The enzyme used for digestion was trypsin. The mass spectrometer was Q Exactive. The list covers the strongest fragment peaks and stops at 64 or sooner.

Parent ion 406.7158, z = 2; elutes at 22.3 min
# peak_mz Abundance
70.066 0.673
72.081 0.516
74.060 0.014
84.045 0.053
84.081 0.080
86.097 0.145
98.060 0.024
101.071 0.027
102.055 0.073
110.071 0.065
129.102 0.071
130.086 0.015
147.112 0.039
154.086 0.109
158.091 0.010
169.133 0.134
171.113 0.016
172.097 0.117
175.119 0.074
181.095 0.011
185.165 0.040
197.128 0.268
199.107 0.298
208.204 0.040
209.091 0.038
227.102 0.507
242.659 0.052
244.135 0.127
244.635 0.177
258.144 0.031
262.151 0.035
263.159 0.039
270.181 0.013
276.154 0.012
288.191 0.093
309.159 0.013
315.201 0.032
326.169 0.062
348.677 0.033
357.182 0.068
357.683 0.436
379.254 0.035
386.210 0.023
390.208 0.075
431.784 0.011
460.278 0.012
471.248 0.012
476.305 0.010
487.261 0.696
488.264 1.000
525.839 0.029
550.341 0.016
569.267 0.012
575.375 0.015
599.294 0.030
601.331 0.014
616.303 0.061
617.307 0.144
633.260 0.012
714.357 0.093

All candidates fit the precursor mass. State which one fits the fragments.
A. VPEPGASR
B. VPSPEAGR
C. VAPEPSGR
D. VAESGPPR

Answer: A, VPEPGASR. Number of matched b and y ions: 9 for A, 4 for B, 3 for C and 3 for D.

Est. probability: 99%
Peak assignments:
| m/z | ion |
|---|---|
| 70.066 | imm. P |
| 72.081 | imm. V |
| 84.045 | imm. E-H2O |
| 102.055 | imm. E |
| 158.091 | y1-NH3 |
| 169.133 | a2 |
| 175.119 | y1 |
| 197.128 | b2 |
| 199.107 | internal PE-CO |
| 209.091 | internal PE-H2O |
| 227.102 | internal PE |
| 244.135 | y5++ |
| 262.151 | y2 |
| 326.169 | b3 |
| 357.182 | y7++ |
| 390.208 | y4 |
| 487.261 | y5 |
| 616.303 | y6 |